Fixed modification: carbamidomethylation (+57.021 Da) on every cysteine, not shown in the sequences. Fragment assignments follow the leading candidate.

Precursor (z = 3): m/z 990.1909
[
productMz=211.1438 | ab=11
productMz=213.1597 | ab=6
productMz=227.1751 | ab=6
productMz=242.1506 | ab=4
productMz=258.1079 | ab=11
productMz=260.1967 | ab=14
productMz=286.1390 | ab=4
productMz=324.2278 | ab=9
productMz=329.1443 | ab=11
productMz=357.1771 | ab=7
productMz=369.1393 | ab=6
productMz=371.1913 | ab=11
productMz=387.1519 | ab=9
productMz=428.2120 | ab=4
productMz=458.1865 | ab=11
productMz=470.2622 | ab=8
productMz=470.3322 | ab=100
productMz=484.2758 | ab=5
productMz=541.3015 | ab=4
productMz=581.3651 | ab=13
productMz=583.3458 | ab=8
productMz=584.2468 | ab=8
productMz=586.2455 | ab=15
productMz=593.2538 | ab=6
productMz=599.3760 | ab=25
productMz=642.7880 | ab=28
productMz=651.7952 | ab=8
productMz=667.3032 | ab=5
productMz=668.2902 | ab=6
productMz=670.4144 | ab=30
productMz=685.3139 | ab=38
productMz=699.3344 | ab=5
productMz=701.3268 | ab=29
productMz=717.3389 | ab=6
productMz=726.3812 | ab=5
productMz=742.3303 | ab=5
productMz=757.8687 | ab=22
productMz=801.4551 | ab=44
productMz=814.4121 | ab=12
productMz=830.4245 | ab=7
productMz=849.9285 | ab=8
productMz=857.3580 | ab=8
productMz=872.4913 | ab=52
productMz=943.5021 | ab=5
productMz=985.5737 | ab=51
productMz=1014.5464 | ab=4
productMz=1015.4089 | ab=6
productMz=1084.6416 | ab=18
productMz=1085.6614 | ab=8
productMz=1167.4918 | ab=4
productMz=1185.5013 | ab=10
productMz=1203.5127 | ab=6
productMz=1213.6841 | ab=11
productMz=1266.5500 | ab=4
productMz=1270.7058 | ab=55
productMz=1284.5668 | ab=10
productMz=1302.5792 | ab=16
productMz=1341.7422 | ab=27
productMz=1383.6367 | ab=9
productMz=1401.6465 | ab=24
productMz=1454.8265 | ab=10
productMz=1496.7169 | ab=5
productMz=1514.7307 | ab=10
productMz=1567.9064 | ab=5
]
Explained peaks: y2 260.1967, y4 470.3322, y5 599.3760, y6 670.4144, y7 801.4551, y8 872.4913, y9 985.5737, y10 1084.6416, y11 1213.6841, y12 1270.7058, y13 1341.7422, y14 1454.8265, y15 1567.9064, b3 329.1443, b4 458.1865, b5 586.2455, b6 685.3139, b7 742.3303, b8 857.3580, b12 1203.5127, b13 1302.5792, b14 1401.6465, b15 1514.7307, y5-H2O 581.3651, b6-H2O 667.3032, b6-NH3 668.2902, b12-H2O 1185.5013, b13-H2O 1284.5668, b14-H2O 1383.6367, b15-H2O 1496.7169, int. PL 211.1438, int. VI 213.1597, int. IL 227.1751, int. LAG 242.1506, int. QE 258.1079, int. GEV 286.1390, int. PLL 324.2278, int. EQV 357.1771, int. QEE-H2O 369.1393, int. LAGE 371.1913, int. QEE 387.1519
Proposed peptide: AQEEQVGDGTTSVVILAGEVIAMAEPLLK
ID confidence: confident, 99%
Also possible: nothing close
Modified residues: none | Elemental formula: C129H218N32O45S | Error: +1.2 ppm | Explained intensity: 78% | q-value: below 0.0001

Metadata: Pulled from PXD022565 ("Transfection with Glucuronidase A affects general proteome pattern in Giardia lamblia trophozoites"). Species sampled: Giardia duodenalis assemblage B. Peptides were produced with trypsin as the protease. Acquisition details: instrument Q Exactive HF, fragmentation HCD.